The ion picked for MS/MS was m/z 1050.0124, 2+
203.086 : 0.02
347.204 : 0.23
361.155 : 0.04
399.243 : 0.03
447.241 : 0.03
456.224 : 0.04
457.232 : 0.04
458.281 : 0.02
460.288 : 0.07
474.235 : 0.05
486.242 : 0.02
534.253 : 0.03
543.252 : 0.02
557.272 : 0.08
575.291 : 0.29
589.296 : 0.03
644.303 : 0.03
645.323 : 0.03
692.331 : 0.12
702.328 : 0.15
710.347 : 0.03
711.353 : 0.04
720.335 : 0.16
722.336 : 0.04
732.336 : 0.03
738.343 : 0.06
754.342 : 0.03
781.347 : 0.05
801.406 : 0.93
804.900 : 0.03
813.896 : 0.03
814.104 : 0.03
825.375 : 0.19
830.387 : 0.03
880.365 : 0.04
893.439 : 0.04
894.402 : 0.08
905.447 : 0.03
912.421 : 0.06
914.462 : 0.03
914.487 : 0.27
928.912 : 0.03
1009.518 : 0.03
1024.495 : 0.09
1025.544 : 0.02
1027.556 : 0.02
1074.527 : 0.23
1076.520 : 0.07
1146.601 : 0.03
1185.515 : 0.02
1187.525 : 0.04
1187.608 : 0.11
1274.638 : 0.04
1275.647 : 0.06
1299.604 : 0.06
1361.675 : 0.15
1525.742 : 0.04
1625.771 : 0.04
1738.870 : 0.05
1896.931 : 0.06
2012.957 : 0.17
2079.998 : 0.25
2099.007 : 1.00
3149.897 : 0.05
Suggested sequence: AMASLTYSSLC(+57.02)LPEDITAR (confidence 99%)
Modified residues: carbamidomethylation on C11 | Calculated monoisotopic mass: 2098.0075 Da | Cleavages seen: 12 of 18 | Residues the ladder does not order: A1-M2, A3-S4, P13-D15, T17-R19
Interpreted peaks:
| m/z | ion |
|---|---|
| 347.20 | y3 +TAR |
| 460.29 | y4 +I |
| 801.41 | y7 +PED |
| 914.49 | y8 +L |
| 1074.53 | y9 +C(+57.02) |
| 1187.61 | y10 +L |
| 1274.64 | y11 +S |
| 1361.68 | y12 +S |
| 1625.77 | y14 +TY |
| 1738.87 | y15 +L |
| 1896.93 | y17 +AS |
| 203.09 | b2 +AM |
| 361.16 | b4 +AS |
| 474.24 | b5 +L |
| 575.29 | b6 +T |
| 738.34 | b7 +Y |
| 825.38 | b8 +S |
| 912.42 | b9 +S |
| 1185.52 | b11 +LC(+57.02) |
| 456.22 | b5-H2O |
| 557.27 | b6-H2O |
| 720.34 | b7-H2O |
| 894.40 | b9-H2O |
| 2099.01 | parent |

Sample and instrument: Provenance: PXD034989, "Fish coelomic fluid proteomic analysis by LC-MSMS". The protein sample was treated with trypsin for digestion. Spectra from timsTOF Pro.